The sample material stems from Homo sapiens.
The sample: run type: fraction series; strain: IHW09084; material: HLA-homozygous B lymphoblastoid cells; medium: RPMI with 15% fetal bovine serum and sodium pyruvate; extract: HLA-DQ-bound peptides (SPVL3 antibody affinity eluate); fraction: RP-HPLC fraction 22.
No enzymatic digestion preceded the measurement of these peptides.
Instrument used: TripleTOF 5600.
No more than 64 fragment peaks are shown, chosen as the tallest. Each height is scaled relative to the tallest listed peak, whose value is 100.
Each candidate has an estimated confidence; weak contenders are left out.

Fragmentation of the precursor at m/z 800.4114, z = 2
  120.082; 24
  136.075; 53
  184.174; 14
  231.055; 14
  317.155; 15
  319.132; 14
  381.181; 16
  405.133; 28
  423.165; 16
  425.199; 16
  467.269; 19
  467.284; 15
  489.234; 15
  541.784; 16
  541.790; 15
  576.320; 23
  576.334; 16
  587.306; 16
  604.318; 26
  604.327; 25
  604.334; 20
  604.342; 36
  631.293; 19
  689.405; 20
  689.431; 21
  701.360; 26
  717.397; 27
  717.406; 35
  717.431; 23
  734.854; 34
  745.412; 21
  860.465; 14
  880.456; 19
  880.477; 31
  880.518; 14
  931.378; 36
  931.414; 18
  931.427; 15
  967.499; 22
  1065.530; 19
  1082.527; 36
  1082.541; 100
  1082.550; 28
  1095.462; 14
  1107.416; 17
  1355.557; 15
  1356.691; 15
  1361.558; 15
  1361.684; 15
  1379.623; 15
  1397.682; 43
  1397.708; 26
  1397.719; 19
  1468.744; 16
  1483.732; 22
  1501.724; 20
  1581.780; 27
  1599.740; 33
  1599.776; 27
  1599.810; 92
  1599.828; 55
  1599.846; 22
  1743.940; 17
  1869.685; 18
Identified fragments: 467.269 b4; 604.334 b5; 717.406 b6; 880.477 b7; 967.499 b8; 1082.541 b9; 1397.682 b12; 1468.744 b13; 734.854 b13^2+; 587.306 b5-NH3; 1065.530 b9-NH3; 576.334 a5; 1599.810 precursor; 136.075 immonium Y
Sequence: PRVNHLYSDLSDAL
Certainty: almost certain, 99%
Alternatives: none
Calculated mass: 1598.8053 Da | Mass error: +1.9 ppm | Intensity explained: 33% | Backbone bonds with an ion: 8 of 13 | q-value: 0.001 | From protein: Plastin-2 (LCP1, P13796) | Position in protein: 411-424 | Organism: Homo sapiens | Residues whose order the peaks leave open: P1-N4, L10-D12